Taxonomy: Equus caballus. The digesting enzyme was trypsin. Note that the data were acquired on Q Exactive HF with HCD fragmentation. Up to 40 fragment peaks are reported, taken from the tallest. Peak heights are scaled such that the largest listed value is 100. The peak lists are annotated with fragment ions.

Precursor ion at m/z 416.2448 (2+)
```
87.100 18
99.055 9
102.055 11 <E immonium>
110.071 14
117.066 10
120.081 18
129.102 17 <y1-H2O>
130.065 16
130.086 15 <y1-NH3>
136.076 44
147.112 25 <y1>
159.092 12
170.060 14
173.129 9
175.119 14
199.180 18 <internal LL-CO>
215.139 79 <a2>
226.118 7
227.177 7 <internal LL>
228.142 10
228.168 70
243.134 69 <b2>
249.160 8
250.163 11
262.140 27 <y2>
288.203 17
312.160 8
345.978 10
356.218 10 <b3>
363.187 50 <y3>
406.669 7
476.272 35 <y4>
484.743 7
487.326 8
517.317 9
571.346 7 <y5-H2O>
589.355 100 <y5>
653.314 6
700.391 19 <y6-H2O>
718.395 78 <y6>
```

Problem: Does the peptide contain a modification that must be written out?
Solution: Nope.

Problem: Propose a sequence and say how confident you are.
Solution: IELLTDK - strong, 95%; or LELLTDK - very weak, 5%

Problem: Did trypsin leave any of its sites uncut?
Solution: No missed cleavages.